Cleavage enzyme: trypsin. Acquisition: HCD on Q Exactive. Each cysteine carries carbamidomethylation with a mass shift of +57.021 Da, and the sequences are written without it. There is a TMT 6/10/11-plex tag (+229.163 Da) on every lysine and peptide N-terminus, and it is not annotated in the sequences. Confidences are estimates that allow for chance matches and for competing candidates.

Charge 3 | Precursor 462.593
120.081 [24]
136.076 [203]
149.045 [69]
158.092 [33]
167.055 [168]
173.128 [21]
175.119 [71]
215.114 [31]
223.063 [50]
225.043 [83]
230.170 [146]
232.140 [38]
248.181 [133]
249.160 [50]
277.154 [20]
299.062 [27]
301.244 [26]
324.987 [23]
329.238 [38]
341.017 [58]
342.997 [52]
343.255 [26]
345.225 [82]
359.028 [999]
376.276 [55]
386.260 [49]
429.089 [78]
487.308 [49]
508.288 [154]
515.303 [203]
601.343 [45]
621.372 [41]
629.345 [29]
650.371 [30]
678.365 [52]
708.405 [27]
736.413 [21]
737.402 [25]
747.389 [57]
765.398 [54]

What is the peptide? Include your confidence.
1. VGEYSLYIGR - 99%

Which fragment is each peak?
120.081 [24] ?
136.076 [203] Imm-Y
149.045 [69] ?
158.092 [33] y1-NH3
167.055 [168] ?
173.128 [21] ?
175.119 [71] y1
215.114 [31] y2-NH3
223.063 [50] ?
225.043 [83] ?
230.170 [146] cleaved tag
232.140 [38] y2
248.181 [133] ?
249.160 [50] ?
277.154 [20] ?
299.062 [27] ?
301.244 [26] a1
324.987 [23] ?
329.238 [38] b1
341.017 [58] ?
342.997 [52] ?
343.255 [26] ?
345.225 [82] y3
359.028 [999] ?
376.276 [55] ?
386.260 [49] b2
429.089 [78] ?
487.308 [49] a3
508.288 [154] y4
515.303 [203] b3
601.343 [45] ?
621.372 [41] y5
629.345 [29] ?
650.371 [30] a4
678.365 [52] b4
708.405 [27] y6
736.413 [21] ?
737.402 [25] a5
747.389 [57] b5-H2O
765.398 [54] b5

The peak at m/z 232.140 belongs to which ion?
The peak at m/z 232.140 is assigned to y2, which represents the last 2 residues (GR), charge 1+.

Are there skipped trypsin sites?
None present.

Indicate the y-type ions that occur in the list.
y1, y2, y3, y4, y5 and y6.